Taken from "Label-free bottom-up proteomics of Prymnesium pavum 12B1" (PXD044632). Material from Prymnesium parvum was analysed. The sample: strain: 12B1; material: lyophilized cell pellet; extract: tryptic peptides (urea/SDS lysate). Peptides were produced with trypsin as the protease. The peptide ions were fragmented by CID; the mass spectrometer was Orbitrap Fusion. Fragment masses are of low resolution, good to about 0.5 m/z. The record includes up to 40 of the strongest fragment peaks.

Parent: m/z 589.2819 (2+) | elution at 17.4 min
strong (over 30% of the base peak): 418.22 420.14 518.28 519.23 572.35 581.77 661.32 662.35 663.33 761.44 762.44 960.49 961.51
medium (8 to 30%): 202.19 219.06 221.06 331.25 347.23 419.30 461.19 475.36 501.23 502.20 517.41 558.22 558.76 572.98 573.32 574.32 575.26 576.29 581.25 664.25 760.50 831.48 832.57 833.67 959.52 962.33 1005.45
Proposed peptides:
* AM(+15.99)QAVSNEGVR	almost certain
Theoretical neutral mass: 1176.5557 Da
Mass error: -5.5 ppm
Matched intensity: 25%
Bond coverage: 6 of 10
Protein: GS catalytic domain-containing protein (AB1Y20_014018, A0AB34II45)
Protein positions: 194-204
Taxon: Prymnesium parvum
Observed mass: 1176.549 Da
Order not fixed by the main ion series: A1-M2, N7-E8, G9-R11
Peak identities: y3 +GVR 331.25 | y5 +NE 574.32 | y6 +S 661.32 | y7 +V 760.50 | y8 +A 831.48 | y9 +Q 959.52 | b2 +AM(+15.99) 219.06 | b3 +Q 347.23 | b4 +A 418.22 | b5 +V 517.41 | a6 576.29 | y8 isotope 832.57